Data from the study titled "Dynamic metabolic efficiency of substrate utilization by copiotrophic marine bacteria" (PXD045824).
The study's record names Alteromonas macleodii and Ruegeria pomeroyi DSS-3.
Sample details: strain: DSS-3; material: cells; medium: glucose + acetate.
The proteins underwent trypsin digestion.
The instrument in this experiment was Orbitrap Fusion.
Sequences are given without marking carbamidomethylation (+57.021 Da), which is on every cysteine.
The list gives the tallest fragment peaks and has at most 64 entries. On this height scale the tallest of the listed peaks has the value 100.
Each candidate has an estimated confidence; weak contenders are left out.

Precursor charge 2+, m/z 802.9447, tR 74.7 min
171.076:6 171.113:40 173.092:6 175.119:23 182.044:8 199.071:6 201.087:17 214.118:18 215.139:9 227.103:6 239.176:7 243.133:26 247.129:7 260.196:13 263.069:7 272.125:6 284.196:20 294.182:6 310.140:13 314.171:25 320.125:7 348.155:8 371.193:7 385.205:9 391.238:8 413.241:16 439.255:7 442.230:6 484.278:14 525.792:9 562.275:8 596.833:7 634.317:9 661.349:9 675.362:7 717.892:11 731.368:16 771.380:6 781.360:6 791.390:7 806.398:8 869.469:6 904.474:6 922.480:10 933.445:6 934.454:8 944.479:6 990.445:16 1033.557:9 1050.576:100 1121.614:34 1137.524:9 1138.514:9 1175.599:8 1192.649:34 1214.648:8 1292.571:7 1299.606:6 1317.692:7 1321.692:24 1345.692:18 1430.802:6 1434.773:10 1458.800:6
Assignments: y2+ +IK at 260.196, y3+ +M at 391.238, y9+ at 1050.576, y9++ at 525.792, y10+ +A at 1121.614, y11+ +A at 1192.649, y11++ at 596.833, y12+ +E at 1321.692, y12++ at 661.349, y13+ +L at 1434.773, y13++ at 717.892, b2+ +AV at 171.113, b3+ +L at 284.196, b4+ +E at 413.241, b5+ +A at 484.278, b12+ at 1214.648, b13+ +M at 1345.692, y9-NH3+ at 1033.557, a13+ at 1317.692, EA-CO internal at 173.092, EA internal at 201.087, LE-CO internal at 215.139, LE internal at 243.133, EAA internal at 272.125, LEA internal at 314.171, LEAA internal at 385.205
Likeliest peptide: AVLEAAPSGRYVMIK, probability 99%
Modifications: none
Calculated mass: 1603.8756 Da
Mass error: -0.5 ppm
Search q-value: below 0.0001
Protein's organism: Ruegeria pomeroyi
Order not shown by the fragments: A1-V2, P7-V12, I14-K15